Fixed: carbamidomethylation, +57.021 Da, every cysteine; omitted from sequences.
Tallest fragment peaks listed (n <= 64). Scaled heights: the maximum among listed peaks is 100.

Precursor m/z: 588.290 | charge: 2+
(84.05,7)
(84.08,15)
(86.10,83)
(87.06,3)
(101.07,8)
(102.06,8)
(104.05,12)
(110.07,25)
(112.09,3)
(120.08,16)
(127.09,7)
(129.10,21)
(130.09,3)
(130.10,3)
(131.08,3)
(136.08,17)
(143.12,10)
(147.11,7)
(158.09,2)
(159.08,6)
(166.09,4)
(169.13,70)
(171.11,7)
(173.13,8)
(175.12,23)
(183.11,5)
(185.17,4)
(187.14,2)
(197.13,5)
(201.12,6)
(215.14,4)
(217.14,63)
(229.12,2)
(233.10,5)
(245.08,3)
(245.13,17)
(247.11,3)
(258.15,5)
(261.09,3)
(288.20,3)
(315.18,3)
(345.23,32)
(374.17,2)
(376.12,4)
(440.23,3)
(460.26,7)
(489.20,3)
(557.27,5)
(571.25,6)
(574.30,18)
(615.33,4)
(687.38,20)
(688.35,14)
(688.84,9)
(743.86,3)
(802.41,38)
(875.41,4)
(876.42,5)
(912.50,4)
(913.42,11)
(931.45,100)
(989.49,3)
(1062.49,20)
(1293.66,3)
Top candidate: LMEDLNDGLR (high)
PTMs: none
Elemental formula: C48H82N14O18S
Share of listed intensity explained: 62%
Cleavages seen: 9 of 9
Neutral mass: 1174.565 Da
Residues whose order the peaks leave open: none
Matched peaks:
175.12: y1
288.20: y2
345.23: y3
460.26: y4
574.30: y5
687.38: y6
802.41: y7
931.45: y8
1062.49: y9
245.13: b2
374.17: b3
489.20: b4
158.09: y1-NH3
557.27: y5-NH3
217.14: a2
143.12: internal GL-CO
171.11: internal GL
201.12: internal DL-CO
229.12: internal DL
233.10: internal ME-CO
245.08: internal ED
261.09: internal ME
376.12: internal MED
84.05: imm. E-H2O
86.10: imm. L/I
87.06: imm. N
102.06: imm. E
104.05: imm. M
112.09: imm. R-NH3

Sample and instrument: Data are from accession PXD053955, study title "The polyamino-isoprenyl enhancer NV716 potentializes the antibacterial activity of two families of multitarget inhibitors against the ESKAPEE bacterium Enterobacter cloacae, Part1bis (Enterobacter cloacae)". Source species: Enterobacter cloacae. Experimental condition: strain: ATCC 23355; material: cell lysate; extract: streptavidin enrichment of click-labelled proteins. Digestion was done with trypsin. Mass spectrometer used: Q Exactive Plus. Multiply charged fragments may be listed at their singly charged m/z, since the data were charge-deconvoluted.